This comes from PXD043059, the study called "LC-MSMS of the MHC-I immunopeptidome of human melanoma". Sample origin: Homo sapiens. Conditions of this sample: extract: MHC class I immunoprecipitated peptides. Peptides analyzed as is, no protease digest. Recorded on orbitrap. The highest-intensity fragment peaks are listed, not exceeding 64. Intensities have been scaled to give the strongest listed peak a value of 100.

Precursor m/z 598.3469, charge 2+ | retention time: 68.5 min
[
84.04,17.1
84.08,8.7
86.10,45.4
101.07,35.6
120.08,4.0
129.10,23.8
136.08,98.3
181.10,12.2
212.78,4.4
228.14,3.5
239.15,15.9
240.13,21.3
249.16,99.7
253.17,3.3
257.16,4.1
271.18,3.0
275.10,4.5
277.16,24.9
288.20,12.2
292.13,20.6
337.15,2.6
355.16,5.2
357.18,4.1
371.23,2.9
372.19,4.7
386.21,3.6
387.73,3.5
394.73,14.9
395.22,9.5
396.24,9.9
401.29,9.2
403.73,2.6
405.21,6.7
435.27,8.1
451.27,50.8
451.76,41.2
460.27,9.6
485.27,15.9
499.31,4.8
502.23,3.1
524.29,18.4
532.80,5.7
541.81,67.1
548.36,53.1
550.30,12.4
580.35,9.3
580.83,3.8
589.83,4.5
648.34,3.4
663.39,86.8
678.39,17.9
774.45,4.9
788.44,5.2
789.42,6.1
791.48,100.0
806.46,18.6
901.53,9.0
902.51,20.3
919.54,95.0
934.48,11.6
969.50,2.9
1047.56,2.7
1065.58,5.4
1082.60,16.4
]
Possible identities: {"LYQKDFLRI": "99%"}
Mods: none | Precursor error: +2.6 ppm | Protein: FERM domain-containing protein 6 (FRMD6, Q96NE9) | Protein positions: 550-558 | Neutral mass: 1194.679 Da | Residues whose order the peaks leave open: none
Assigned peaks:
84.08 → Imm-K-17
86.10 → Imm-L/I
101.07 → Imm-Q
120.08 → Imm-F
136.08 → Imm-Y
249.16 → a2
257.16 → internal-QK
271.18 → y2-17
277.16 → b2
288.20 → y2
292.13 → internal-YQ
372.19 → internal-QKD
387.73 → y6-17^2+
396.24 → y6^2+
401.29 → y3
405.21 → b3
451.27 → y7-18^2+
451.76 → y7-17^2+
460.27 → y7^2+
524.29 → b8-17^2+
532.80 → b8^2+
541.81 → y8^2+
548.36 → y4
589.83 → p-17^2+
648.34 → b5
663.39 → y5
774.45 → y6-17
791.48 → y6
901.53 → y7-18
902.51 → y7-17
919.54 → y7
1047.56 → b8-17
1065.58 → y8-17
1082.60 → y8